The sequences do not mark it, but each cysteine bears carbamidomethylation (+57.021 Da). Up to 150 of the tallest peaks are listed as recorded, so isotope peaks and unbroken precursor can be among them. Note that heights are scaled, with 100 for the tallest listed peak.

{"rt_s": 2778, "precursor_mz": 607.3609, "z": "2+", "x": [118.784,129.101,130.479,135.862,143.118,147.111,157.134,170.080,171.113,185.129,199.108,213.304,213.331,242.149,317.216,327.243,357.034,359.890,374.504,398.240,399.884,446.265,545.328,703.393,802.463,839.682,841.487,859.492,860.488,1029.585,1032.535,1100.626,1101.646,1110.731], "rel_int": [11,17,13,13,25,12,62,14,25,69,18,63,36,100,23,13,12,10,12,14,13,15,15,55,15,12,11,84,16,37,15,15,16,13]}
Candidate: IAGLGVGTVEGLK [high, 99%]
Precursor error: -0.4 ppm | Cleavages seen: 10 of 12 | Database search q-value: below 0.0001 | Source protein: MCE-family protein MCE1C (mce1C, A0A654ZVJ4) | Position in protein: 60-72 | Order taken from the database: G7-T8, G11-L12
Matched peaks: 129.101 is y1-H2O; 143.118 is int. GL-CO; 147.111 is y1; 157.134 is a2; 171.113 is int. GL; 185.129 is b2; 242.149 is b3; 317.216 is y3; 446.265 is y4; 545.328 is y5; 703.393 is y7; 802.463 is y8; 841.487 is y9-H2O; 859.492 is y9; 860.488 is y9 13C; 1029.585 is y11; 1100.626 is y12

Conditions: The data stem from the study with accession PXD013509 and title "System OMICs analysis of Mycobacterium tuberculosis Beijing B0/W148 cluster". The sample is from Mycobacterium tuberculosis. Sample conditions: material: cells; medium: Middlebrook 7H9 with OADC; extract: whole-cell lysate, in-gel trypsin digest. Protease used: trypsin. Measured on Q Exactive.